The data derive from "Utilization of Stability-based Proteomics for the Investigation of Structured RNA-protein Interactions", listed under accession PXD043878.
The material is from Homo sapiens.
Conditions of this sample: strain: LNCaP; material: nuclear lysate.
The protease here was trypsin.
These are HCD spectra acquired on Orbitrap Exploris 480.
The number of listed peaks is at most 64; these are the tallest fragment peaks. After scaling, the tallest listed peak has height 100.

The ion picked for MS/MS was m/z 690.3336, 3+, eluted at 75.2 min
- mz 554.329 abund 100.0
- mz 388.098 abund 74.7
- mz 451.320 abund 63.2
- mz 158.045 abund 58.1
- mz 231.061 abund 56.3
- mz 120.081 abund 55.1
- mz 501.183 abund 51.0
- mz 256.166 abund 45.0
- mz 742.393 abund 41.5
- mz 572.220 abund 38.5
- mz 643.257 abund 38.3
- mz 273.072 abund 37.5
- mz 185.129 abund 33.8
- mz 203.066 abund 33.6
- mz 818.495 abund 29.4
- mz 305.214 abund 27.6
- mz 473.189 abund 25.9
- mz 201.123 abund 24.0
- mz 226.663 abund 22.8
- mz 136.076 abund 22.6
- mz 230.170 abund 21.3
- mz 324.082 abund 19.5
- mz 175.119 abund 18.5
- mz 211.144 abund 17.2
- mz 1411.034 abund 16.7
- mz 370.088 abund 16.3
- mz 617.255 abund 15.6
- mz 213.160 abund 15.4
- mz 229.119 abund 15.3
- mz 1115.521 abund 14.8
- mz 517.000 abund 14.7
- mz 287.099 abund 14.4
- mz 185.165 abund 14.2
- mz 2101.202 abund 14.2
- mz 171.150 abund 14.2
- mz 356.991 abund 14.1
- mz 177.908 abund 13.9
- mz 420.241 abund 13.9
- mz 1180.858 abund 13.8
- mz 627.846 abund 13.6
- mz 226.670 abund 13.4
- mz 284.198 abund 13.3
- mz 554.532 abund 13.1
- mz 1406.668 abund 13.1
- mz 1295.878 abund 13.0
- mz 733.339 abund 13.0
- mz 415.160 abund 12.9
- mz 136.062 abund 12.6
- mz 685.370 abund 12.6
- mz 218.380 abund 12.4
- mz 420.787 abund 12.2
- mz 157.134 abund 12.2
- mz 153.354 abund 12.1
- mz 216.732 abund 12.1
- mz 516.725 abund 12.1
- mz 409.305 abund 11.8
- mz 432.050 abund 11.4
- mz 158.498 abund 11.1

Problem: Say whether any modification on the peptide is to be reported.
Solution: Yes (acetylation on the N-terminus and a TMTpro tag on K17).

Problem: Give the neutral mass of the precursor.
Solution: Neutral mass = 3 × (m/z − 1.00728) = 2067.979 Da.

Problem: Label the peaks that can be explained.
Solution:
ion	m/z
b1	158.05
internal-IAA	256.17
b2	273.07
internal-ALV	284.20
internal-DNG	287.10
tag ion	305.21
b3-H2O	370.09
b3	388.10
y1	451.32
a4	473.19
b4	501.18
y2	554.33
b5	572.22
b6	643.26
y3	685.37
y4	742.39
y8	1115.52

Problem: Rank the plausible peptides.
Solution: (ac)-DDDIAALVVDNGSGMCK(tmtpro) [0.99]

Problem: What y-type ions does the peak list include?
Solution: y1, y2, y3, y4 and y8.